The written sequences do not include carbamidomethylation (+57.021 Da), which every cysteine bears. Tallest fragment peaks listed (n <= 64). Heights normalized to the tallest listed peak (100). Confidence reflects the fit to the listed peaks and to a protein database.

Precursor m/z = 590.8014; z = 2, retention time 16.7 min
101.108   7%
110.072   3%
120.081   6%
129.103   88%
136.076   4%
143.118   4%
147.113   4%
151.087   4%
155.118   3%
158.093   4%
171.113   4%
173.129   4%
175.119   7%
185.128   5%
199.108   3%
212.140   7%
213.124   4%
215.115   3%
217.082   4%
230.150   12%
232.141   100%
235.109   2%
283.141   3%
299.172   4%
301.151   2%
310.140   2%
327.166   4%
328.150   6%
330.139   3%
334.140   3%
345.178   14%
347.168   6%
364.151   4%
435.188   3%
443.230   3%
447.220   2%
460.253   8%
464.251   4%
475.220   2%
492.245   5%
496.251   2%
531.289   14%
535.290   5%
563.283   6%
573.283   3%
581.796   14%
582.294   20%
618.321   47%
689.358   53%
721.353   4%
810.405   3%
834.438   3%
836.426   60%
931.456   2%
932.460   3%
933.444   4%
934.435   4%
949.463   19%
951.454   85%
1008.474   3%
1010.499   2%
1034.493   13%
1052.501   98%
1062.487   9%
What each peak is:
175.119 → y1 +R
232.141 → y2 +G
347.168 → y3 +D
460.253 → y4 +L
531.289 → y5 +A
618.321 → y6 +S
689.358 → y7 +A
836.426 → y8 +F
951.454 → y9 +D
1052.501 → y10 +T
230.150 → b2 +KT
345.178 → b3 +D
492.245 → b4 +F
563.283 → b5 +A
721.353 → b7 +SA
834.438 → b8 +L
949.463 → b9 +D
158.093 → y1-NH3
215.115 → y2-NH3
330.139 → y3-NH3
443.230 → y4-NH3
301.151 → y6-NH3++
933.444 → y9-H2O
934.435 → y9-NH3
1034.493 → y10-H2O
212.140 → b2-H2O
213.124 → b2-NH3
327.166 → b3-H2O
328.150 → b3-NH3
475.220 → b4-NH3
931.456 → b9-H2O
101.108 → a1
464.251 → a4
535.290 → a5
581.796 → parent-H2O++
582.294 → parent-NH3++
185.128 → internal AL
217.082 → internal TD
334.140 → internal DFA
364.151 → internal TDF
435.188 → internal TDFA
120.081 → immonium F
932.460 → b9-H2O isotope
Match: KTDFASALDGR (prob. 99%)
Backbone bonds with an ion: 10 of 10
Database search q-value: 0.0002
Protein: Transcriptional regulator, TetR family (VC_A0917, Q9KL32)

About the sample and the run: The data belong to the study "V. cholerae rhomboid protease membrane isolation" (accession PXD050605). Material from Vibrio cholerae O1 biovar El Tor str. N16961 was analysed. Experimental condition: strain: N16961; material: membrane fraction; fraction: gel band 10. The digest was prepared with trypsin. Recorded on Orbitrap Fusion Lumos.